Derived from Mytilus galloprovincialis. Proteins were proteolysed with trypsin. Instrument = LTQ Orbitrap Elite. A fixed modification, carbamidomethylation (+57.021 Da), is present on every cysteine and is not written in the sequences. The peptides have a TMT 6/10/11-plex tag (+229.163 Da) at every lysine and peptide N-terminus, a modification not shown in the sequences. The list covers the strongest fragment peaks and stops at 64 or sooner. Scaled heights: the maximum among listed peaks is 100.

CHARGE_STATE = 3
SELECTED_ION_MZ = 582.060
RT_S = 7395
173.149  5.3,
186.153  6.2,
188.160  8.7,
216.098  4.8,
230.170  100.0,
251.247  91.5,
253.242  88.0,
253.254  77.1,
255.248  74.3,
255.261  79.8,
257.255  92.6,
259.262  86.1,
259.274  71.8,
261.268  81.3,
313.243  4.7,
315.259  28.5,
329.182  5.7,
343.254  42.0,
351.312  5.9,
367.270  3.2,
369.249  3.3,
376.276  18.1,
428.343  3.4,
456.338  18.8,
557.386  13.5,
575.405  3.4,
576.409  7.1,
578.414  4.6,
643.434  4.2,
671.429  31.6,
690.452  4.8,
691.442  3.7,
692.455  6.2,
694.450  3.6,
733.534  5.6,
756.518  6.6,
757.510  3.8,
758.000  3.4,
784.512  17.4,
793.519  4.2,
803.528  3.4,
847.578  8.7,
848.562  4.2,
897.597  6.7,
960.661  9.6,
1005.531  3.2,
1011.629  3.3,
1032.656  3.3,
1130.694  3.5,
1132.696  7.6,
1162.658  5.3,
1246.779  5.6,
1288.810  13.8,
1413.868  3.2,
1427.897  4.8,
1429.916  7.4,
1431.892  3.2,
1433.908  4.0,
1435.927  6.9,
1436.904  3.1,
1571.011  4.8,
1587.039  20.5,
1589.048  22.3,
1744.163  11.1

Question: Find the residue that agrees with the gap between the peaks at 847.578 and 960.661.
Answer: Taking the difference yields 113.083, in agreement with leucine or isoleucine (L/I), residue mass 113.084.

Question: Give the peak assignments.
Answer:
230.170,cleaved tag
315.259,a1
343.254,b1
367.270,y2^2
376.276,y1
428.343,a2
456.338,b2
557.386,b3
643.434,a4
671.429,b4
692.455,y8-H2O^2
733.534,y2
756.518,a5
784.512,b5
847.578,y3
897.597,b6
960.661,y4
1744.163,precursor

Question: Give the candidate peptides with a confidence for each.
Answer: LITNLINKK
ID confidence: 99%
Lower-ranked matches: none

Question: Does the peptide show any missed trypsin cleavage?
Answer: 1 skipped, after K8.

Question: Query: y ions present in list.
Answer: y1, y2, y3 and y4.